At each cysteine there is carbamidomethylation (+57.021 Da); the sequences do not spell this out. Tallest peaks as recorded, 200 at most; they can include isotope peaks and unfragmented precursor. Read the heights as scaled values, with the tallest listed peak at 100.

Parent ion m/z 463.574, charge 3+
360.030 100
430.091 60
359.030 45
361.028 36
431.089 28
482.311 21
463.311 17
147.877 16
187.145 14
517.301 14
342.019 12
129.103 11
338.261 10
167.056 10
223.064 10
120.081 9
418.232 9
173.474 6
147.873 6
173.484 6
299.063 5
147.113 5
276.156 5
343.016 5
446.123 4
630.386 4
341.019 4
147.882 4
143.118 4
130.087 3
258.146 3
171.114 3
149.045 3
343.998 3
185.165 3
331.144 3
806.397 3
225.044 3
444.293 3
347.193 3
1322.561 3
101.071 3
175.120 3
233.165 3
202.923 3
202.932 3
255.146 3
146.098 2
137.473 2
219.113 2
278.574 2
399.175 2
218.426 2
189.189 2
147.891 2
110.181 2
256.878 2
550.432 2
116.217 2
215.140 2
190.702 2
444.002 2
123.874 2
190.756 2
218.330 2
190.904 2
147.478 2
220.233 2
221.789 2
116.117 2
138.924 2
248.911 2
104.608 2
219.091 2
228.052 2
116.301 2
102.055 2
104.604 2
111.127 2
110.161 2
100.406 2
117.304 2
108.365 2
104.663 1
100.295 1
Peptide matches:
  AQMADEIIVAAEK (0.90)
Chemical formula: C59H101N15O21S | Calculated mass: 1387.7017 Da | Matched intensity: 11% | Cleavages seen: 7 of 12 | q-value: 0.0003 | Stretches of unproven order: A1-M3, A4-I7
Peak identities:
101.07 → imm Q
102.06 → imm E
129.10 → y1-H2O
130.09 → y1-NH3
147.11 → y1
258.15 → y2-H2O
276.16 → y2
331.14 → b3
347.19 → y3
418.23 → y4
517.30 → y5
630.39 → y6

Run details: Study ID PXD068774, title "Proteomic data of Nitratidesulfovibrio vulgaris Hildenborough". Species: Nitratidesulfovibrio vulgaris str. Hildenborough. Sample details: strain: Hildenborough DSM 644; material: whole cell pellet; treatment: no sulfamethoxazole; dose: 0 µM; medium: hydrogen, acetate, sulfate; time: day 31, late stationary phase; extract: tryptic digest of crude extract. Digestion was done with trypsin. Which instrument and fragmentation? Orbitrap Fusion and HCD.